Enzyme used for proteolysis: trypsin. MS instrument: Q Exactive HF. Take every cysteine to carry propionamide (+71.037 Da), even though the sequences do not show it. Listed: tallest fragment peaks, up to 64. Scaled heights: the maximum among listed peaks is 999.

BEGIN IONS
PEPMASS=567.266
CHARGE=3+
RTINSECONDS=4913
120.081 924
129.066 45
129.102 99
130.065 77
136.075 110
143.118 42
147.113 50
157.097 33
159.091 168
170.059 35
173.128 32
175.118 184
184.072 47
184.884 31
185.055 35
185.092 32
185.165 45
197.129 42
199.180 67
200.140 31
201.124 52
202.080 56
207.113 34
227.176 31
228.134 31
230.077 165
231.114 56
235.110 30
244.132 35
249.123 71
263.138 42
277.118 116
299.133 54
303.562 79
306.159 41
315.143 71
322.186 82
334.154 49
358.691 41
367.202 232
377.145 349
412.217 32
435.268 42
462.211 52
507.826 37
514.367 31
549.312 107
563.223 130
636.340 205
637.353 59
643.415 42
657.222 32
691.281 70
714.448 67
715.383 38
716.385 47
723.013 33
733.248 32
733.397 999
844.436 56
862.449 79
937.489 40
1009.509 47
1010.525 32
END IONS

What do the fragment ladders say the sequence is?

The uncharged mass of the precursor at m/z 567.266 (3+) is 1698.776 Da.

y series (read from the C-terminus; start 19.018, water plus a proton):
y1 175.118: +156.100 = R
y2 322.186: +147.068 = F
y3 435.268: +113.082 = L/I
y4 549.312: +114.044 = N
y5 636.340: +87.028 = S
y6 733.397: +97.057 = P
y8 1009.509: +276.112 = a gap that may be E + F (this step gives no order)
From the final y ion to the full peptide (MH+): 690.27 = a gap, left open

b ions read from the N-terminal end; the starting point is a proton (1.007):
b2 230.077: +229.070 = a gap that may be D + N (this step gives no order)
b3 377.145: +147.068 = F
b4 563.223: +186.078 = W
b5 691.281: +128.058 = Q

Result: [229.070]FWQ[276.112]PSNLFR, incomplete where a mass is shown. Read L as L or I.

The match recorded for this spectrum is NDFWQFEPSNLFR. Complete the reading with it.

ND accounts for the 229.070 gap (calc. 229.070).
FE accounts for the 276.112 gap (calc. 276.111).
The peptide's calculated mass is 1698.779 Da.

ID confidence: 0.99
Peak identities: 733.40 [y6] | 120.08 [Imm-F] | 377.15 [b3] | 367.20 [y6^2] | 636.34 [y5] | 175.12 [y1] | 159.09 [Imm-W] | 230.08 [b2] | 563.22 [b4] | 277.12 [int FE] | 549.31 [y4] | 322.19 [y2] | 249.12 [int FE-CO] | 315.14 [int WQ] | 691.28 [b5] | 202.08 [a2] | 844.44 [y7-H2O] | 299.13 [int PSN] | 462.21 [int FWQ] | 334.15 [int FW] | 1009.51 [y8] | 435.27 [y3] | 358.69 [y6-NH3^2] | 306.16 [int FW-CO] | 715.38 [y6-H2O] | 157.10 [int PS-CO] | 185.09 [int PS] | 412.22 [int PSNL] | 228.13 [int NL] | 200.14 [int NL-CO]